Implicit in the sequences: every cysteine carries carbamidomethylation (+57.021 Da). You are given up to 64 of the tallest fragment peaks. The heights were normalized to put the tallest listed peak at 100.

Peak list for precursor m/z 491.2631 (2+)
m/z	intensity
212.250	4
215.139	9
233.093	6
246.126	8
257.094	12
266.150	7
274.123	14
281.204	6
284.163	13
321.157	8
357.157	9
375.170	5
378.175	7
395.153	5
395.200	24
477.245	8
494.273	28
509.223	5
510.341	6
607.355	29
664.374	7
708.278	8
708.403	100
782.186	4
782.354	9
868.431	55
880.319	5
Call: ICTIVGYR (confidence 99%)
Elemental formula: C43H72N12O12S
Explained intensity: 76%
Protein: Bifunctional protein GlmU (glmU, B1XLT6)
Location: 47-54
Peak annotations:
int(TI)	215.139
a2	246.126
b2	274.123
y2-NH3	321.157
b3-H2O	357.157
b3	375.170
y3-NH3	378.175
y3	395.200
y4-NH3	477.245
y4	494.273
y5	607.355
y6	708.403
y7	868.431

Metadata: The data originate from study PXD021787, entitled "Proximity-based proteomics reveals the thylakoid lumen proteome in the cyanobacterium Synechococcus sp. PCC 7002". Species listed for the study: Synechococcus sp. and Picosynechococcus sp. PCC 7002. Sample conditions: strain: PCC 7002; material: cells; medium: A+ medium, 37 °C, continuous light; treatment: biotin-phenol 2.5 mM 30 min then H2O2 10 mM 1 min (APEX2 labelling); extract: streptavidin enrichment of biotinylated proteins, on-bead trypsin digest. The proteins were cleaved with trypsin. These spectra were measured on Q Exactive HF-X. The software merged each recognised isotope cluster into one peak at charge 1.